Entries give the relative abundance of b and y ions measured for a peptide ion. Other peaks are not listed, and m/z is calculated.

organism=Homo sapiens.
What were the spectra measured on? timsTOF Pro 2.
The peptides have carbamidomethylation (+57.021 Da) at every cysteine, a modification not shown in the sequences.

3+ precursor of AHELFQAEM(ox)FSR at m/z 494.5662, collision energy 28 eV
```
mz 338.146 intens 63 b3
mz 343.152 intens 100 y5²⁺
mz 399.201 intens 29 b7²⁺
mz 409.219 intens 38 y3
mz 451.230 intens 63 b4
mz 556.255 intens 81 y4
mz 598.298 intens 37 b5
mz 685.297 intens 33 y5
mz 726.357 intens 44 b6
mz 756.334 intens 50 y6
mz 797.394 intens 50 b7
mz 884.393 intens 53 y7
mz 926.437 intens 26 b8
```

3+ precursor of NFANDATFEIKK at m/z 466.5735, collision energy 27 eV
```
mz 333.156 intens 25 b3
mz 476.261 intens 100 y8²⁺
mz 517.334 intens 37 y4
mz 533.282 intens 79 y9²⁺
mz 568.801 intens 80 y10²⁺
mz 626.304 intens 77 b11²⁺
mz 664.403 intens 47 y5
mz 765.451 intens 56 y6
mz 836.488 intens 31 y7
mz 951.515 intens 45 y8
```

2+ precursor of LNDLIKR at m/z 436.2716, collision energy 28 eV
```
mz 303.214 intens 35 y2
mz 343.161 intens 46 b3
mz 416.298 intens 56 y3
mz 529.382 intens 27 y4
mz 644.409 intens 100 y5
mz 758.452 intens 81 y6
```

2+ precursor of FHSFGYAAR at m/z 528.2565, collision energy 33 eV
```
mz 285.135 intens 15 b2
mz 317.193 intens 15 y3
mz 372.167 intens 39 b3
mz 480.257 intens 23 y4
mz 519.235 intens 32 b4
mz 537.278 intens 47 y5
mz 684.346 intens 15 y6
mz 739.320 intens 9 b6
mz 771.378 intens 100 y7
mz 810.357 intens 16 b7
mz 908.437 intens 18 y8
```

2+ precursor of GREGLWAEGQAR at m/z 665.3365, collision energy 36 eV
```
mz 431.236 intens 49 y4
mz 513.278 intens 46 b5
mz 560.279 intens 46 y5
mz 631.316 intens 100 y6
mz 699.357 intens 44 b6
mz 770.394 intens 78 b7
mz 817.395 intens 44 y7
mz 899.437 intens 56 b8
mz 956.458 intens 69 b9
mz 987.501 intens 62 y9
mz 1116.543 intens 39 y10
```

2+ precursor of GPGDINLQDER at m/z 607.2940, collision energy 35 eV
```
mz 327.130 intens 80 b4
mz 419.188 intens 93 y3
mz 440.214 intens 100 b5
mz 547.247 intens 94 y4
mz 660.331 intens 73 y5
mz 667.341 intens 92 b7
mz 774.374 intens 60 y6
mz 887.458 intens 26 y7
mz 1059.506 intens 56 y9
```

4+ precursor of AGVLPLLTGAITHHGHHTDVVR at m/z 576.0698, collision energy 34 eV
```
mz 228.134 intens 80 b3
mz 373.256 intens 21 y3
mz 438.271 intens 29 b5
mz 488.283 intens 39 y4
mz 529.268 intens 57 y9²⁺
mz 589.330 intens 35 y5
mz 597.797 intens 74 y10²⁺
mz 648.321 intens 81 y11²⁺
mz 664.439 intens 38 b7
mz 704.863 intens 41 y12²⁺
mz 726.389 intens 33 y6
mz 740.382 intens 62 y13²⁺
mz 768.893 intens 64 y14²⁺
mz 788.441 intens 27 b16²⁺
mz 819.416 intens 100 y15²⁺
mz 822.508 intens 23 b9
mz 863.448 intens 33 y7
mz 875.958 intens 59 y16²⁺
mz 907.495 intens 34 b18²⁺
mz 920.470 intens 61 y8
mz 932.500 intens 39 y17²⁺
mz 981.027 intens 56 y18²⁺
mz 1057.529 intens 23 y9
mz 1194.588 intens 33 y10
mz 1295.635 intens 20 y11
```